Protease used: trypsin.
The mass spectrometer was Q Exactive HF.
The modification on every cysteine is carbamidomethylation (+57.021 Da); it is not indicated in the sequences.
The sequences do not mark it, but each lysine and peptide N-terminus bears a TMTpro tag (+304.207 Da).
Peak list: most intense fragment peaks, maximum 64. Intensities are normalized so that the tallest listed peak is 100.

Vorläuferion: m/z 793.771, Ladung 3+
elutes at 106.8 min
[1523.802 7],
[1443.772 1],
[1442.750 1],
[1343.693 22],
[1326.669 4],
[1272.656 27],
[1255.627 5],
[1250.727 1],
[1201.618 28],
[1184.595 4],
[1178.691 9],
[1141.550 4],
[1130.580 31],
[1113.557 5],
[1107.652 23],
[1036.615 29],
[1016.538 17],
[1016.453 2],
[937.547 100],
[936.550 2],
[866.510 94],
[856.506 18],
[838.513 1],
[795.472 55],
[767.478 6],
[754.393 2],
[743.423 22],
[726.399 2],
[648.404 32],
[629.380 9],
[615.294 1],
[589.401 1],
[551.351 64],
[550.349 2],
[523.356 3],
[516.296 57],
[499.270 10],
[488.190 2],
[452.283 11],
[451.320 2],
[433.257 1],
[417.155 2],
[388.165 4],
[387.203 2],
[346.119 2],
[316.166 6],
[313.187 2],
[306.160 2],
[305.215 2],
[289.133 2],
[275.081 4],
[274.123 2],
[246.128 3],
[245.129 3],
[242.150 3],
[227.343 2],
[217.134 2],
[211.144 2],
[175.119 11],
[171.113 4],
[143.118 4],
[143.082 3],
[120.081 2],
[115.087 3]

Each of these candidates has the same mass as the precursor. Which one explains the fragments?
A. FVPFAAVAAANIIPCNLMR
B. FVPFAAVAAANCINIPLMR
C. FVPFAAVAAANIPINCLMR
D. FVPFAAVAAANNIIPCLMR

Final answer: B, FVPFAAVAAANCINIPLMR. Matched b and y ions per candidate: 17 for A, 22 for B, 17 for C and 17 for D.

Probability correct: 0.99
Assigned peaks: 175.119: y(1), 306.160: y(2), 516.296: y(4), 629.380: y(5), 743.423: y(6), 856.506: y(7), 1016.538: y(8), 1130.580: y(9), 1201.618: y(10), 1272.656: y(11), 1343.693: y(12), 1442.750: y(13), 452.283: b(1), 551.351: b(2), 648.404: b(3), 795.472: b(4), 866.510: b(5), 937.547: b(6), 1036.615: b(7), 1107.652: b(8), 1178.691: b(9), 1523.802: b(12), 289.133: y(2)-NH3, 499.270: y(4)-NH3, 726.399: y(6)-NH3, 1113.557: y(9)-NH3, 1184.595: y(10)-NH3, 1255.627: y(11)-NH3, 1326.669: y(12)-NH3, 523.356: a(2), 767.478: a(4), 838.513: a(5), 115.087: internal-AA-CO, 143.082: internal-AA, 143.118: internal-AV-CO, 171.113: internal-AV, 211.144: internal-IP, 217.134: internal-PF-CO, 242.150: internal-AAV, 245.129: internal-PF, 246.128: internal-CI-CO, 274.123: internal-CI, 275.081: internal-NC, 313.187: internal-AAVA, 316.166: internal-PFA, 346.119: internal-ANC, 387.203: internal-PFAA, 388.165: internal-NCI, 417.155: internal-AANC, 120.081: immonium F, 305.215: whole tag